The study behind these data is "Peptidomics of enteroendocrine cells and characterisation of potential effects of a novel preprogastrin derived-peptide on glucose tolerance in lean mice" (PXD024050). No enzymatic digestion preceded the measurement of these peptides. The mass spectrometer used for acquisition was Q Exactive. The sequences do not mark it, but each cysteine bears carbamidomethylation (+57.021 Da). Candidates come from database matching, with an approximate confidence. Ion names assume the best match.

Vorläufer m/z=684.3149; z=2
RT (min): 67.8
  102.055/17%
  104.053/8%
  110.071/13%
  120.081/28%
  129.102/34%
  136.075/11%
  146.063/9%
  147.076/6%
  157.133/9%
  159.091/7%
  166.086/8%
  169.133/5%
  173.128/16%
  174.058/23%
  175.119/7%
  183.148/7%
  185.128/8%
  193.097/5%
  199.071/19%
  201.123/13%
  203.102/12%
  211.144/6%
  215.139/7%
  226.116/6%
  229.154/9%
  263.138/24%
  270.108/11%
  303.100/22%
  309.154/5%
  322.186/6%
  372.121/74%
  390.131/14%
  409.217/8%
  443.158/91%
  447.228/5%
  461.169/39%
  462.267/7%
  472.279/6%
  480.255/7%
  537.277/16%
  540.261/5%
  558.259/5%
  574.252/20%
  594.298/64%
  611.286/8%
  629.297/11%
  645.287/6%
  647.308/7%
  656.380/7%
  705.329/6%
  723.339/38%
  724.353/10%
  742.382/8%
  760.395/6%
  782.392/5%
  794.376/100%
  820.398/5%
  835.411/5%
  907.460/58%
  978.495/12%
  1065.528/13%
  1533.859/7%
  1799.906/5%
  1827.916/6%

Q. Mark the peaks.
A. y1 166.086, y2 322.186, y3 409.217, y4 480.255, y5 537.277, y6 594.298, y7 723.339, y8 794.376, y9 907.460, y10 978.495, y11 1065.528, b1 174.058, b2 303.100, b3 390.131, b4 461.169, b5 574.252, b6 645.287, y7-H2O 705.329, b3-H2O 372.121, b4-H2O 443.158, a1 146.063, AI-CO internal 157.133, AI internal 185.128, immonium E 102.055, immonium M 104.053, immonium F 120.081

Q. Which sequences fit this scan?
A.
* (+42.01)-MESAIAEGGASRF, 0.99

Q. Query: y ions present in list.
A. y1, y2, y3, y4, y5, y6, y7, y8, y9, y10 and y11.

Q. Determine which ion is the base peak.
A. m/z 794.376: y8, the last 8 residues (AEGGASRF), charge 1+.

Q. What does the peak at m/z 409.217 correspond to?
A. The peak at m/z 409.217 is assigned to y3, which represents the last 3 residues (SRF), charge 1+.

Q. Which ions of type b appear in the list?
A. b1, b2, b3, b4, b5 and b6.